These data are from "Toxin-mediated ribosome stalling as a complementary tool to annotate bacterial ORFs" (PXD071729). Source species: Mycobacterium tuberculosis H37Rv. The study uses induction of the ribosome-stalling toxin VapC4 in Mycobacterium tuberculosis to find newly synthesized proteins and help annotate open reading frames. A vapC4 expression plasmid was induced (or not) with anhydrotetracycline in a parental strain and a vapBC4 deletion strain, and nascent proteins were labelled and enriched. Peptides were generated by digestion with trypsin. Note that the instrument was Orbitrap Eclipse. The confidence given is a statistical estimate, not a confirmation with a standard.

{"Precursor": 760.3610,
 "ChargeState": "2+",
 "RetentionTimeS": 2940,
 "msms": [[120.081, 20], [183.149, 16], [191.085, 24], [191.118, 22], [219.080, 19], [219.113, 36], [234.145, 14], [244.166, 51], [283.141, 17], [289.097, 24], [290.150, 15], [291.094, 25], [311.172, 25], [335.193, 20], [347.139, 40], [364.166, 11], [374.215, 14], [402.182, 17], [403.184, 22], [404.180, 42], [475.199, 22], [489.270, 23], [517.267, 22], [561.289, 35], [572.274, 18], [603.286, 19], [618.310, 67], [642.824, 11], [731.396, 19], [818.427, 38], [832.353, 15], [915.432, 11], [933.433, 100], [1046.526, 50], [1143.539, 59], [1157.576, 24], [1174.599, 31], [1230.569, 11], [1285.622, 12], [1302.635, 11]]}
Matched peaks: 374.215 (y3 +QAR), 603.286 (y5 +ND), 832.353 (y7 +ND), 1143.539 (y10 +PIT), 572.274 (y10++), 1230.569 (y11 +S), 219.113 (b2 +FA), 290.150 (b3 +A), 191.118 (a2), 120.081 (imm(F))
Assignment: FAASPITNDNDQAR
Confidence in the match: highly likely, 90%
Alternative assignments: none found
PTMs: none | Monoisotopic mass: 1518.7063 Da | Explained intensity: 21% | Bond coverage: 6 of 13 | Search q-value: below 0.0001 | From protein: Putative asparagine synthetase [glutamine-hydrolyzing] (asnB, P9WN33) | Location: 245-258 | Taxon: Mycobacterium tuberculosis | Neutral mass: 1518.707 Da | Stretches of unproven order: F1-A2, P5-T7, N8-D9, N10-D11, Q12-R14
Likely co-fragmented peptide: M(ox)AQQIDSLGPETSK (2+, m/z 760.87): 219.080 (b2), 234.145 (y2), 335.193 (y3), 347.139 (b3), 475.199 (b4), 561.289 (y5), 618.310 (y6), 731.396 (y7), 818.427 (y8), 1174.599 (y11)